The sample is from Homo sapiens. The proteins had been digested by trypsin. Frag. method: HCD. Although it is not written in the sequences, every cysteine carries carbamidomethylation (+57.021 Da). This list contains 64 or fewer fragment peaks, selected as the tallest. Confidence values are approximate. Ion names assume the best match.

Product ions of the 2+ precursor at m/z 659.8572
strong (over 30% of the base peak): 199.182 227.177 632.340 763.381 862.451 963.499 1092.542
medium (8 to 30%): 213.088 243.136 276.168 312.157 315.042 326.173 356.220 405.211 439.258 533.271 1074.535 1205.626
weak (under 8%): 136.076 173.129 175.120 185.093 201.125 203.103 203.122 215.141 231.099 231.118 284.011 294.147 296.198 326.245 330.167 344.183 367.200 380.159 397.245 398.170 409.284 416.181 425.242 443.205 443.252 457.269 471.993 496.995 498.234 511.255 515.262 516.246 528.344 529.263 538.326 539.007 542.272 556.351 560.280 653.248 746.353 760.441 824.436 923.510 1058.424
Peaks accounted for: 173.129 is internal-TV-28; 175.120 is y1; 199.182 is a2; 201.125 is internal-TV; 203.103 is internal-ET-28; 203.122 is internal-VM-28; 213.088 is internal-ET-18; 215.141 is internal-LE-28; 227.177 is b2; 231.099 is internal-ET; 231.118 is internal-VM; 243.136 is internal-LE; 276.168 is y2; 312.157 is internal-ETV-18; 326.173 is internal-LET-18; 330.167 is internal-ETV; 344.183 is internal-LET; 356.220 is b3; 405.211 is y3; 439.258 is b4-18; 443.252 is internal-LETV; 457.269 is b4; 515.262 is y4-18; 516.246 is y4-17; 533.271 is y4; 538.326 is b5-18; 632.340 is y5; 746.353 is y6-17; 763.381 is y6; 862.451 is y7; 963.499 is y8; 1074.535 is y9-18; 1092.542 is y9; 1205.626 is y10
Match: ILETVMVQETR 0.99
Modified residues: none; Theoretical neutral mass: 1317.6962 Da; Precursor error: +2.7 ppm; Share of listed intensity explained: 87%; Protein: Retinoblastoma-like protein 1 (RBL1, P28749); Neutral mass: 1317.700 Da